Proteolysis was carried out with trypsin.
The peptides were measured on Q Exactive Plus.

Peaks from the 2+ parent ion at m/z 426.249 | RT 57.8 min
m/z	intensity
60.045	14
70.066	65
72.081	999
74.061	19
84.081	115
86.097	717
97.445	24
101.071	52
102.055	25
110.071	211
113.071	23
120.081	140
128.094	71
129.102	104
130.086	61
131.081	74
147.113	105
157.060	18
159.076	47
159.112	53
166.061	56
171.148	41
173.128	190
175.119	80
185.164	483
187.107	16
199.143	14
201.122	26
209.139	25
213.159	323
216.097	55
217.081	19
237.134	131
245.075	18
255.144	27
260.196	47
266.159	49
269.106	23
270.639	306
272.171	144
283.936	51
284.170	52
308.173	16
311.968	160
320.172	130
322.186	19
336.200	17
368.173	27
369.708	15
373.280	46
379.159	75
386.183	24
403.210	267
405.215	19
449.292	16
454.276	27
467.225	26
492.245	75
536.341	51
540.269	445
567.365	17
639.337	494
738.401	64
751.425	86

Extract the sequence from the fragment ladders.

The precursor ion at m/z 426.249 carries charge 2+, so its neutral mass is 850.483 Da.

The y series is read from the C-terminus and starts from water plus a proton (19.018):
y1 175.119: +156.101 = R
y2 272.171: +97.052 = P
y3 403.210: +131.039 = M
y4 540.269: +137.059 = H
y5 639.337: +99.068 = V
y6 738.401: +99.064 = V
Subtracting the last y ion from MH+: 113.09 = L/I

The peptide matched here is LVVHMPR; its mass is calculated as 850.485 Da. The steps do not tell L from I, so the letters chosen there are not shown by the ladders.

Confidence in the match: secure
Peak annotations: y(1) +R 175.119, y(2) +P 272.171, y(3) +M 403.210, y(4) +H 540.269, y(4)^2 270.639, y(5) +V 639.337, y(5)^2 320.172, y(6) +V 738.401, y(6)^2 369.708, b(2) +LV 213.159, y(2)-NH3 255.144, y(3)-NH3 386.183, a(2) 185.164, int(VV-CO) 171.148, int(VV) 199.143, int(VH-CO) 209.139, int(VH) 237.134, int(HM) 269.106, int(VVH) 336.200, int(VHM) 368.173, Imm-P 70.066, Imm-V 72.081, Imm-L/I 86.097, Imm-H 110.071